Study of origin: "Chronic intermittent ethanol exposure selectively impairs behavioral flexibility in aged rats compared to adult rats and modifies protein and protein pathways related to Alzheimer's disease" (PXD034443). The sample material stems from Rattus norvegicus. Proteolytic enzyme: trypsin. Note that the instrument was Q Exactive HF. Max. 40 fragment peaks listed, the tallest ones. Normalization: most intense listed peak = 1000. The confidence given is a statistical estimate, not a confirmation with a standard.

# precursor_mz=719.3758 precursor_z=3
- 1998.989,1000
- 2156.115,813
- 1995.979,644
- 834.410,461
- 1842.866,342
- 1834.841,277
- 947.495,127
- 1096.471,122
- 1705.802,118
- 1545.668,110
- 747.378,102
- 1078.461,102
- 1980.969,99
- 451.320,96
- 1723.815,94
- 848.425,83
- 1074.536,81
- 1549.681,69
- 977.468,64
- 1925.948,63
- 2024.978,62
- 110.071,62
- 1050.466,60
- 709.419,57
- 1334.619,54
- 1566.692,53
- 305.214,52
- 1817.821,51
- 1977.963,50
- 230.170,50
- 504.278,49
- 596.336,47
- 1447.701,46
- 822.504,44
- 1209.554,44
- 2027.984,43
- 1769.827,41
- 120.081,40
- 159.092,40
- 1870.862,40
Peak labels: 451.320: y(1) +K[+304.2071], 1074.536: y(7), 1334.619: y(9) +ME, 1447.701: y(10) +L, 596.336: b(3) +[+304.2071]-GAY, 709.419: b(4) +L, 822.504: b(5) +L, 1705.802: b(13), 2156.115: parent, 305.214: whole tag
Sequences that fit:
  [+304.2071]-GAYLLMESSPSQDK[+304.2071] with a sodium ion in place of a proton (+21.982 Da) (unlocalised) (prob. 0.40)
  something else (prob. 0.60)